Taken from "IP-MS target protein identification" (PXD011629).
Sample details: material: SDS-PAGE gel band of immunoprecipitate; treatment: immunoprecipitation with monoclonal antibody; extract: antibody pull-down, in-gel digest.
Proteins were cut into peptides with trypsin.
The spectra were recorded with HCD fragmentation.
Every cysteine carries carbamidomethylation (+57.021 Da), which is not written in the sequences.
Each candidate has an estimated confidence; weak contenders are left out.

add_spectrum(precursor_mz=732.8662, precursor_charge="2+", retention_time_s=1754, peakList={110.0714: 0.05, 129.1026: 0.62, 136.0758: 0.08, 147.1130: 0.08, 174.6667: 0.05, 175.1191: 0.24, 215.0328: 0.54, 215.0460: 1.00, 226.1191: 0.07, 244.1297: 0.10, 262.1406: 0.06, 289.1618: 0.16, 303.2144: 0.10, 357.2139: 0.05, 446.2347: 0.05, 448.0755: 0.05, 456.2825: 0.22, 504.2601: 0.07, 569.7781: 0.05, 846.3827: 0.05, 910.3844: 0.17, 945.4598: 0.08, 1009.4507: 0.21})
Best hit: LDKVVDSM(ox)DALDK
How sure: highly likely
Other contenders: nothing close
Elemental formula: C61H105N15O24S
Precursor mass error: +0.1 ppm
Cleavages seen: 5 of 12
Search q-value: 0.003
Protein: Large ribosomal subunit protein uL29m (MRPL47, Q9HD33)
Protein positions: 132-144
Taxon: Homo sapiens
Measured neutral mass: 1463.718 Da
Peaks accounted for:
129.10 → y1-H2O
147.11 → y1
244.13 → y2-H2O
262.14 → y2
357.21 → b3
456.28 → b4
846.38 → y8-CH4SO
910.38 → y8
945.46 → y9-CH4SO
1009.45 → y9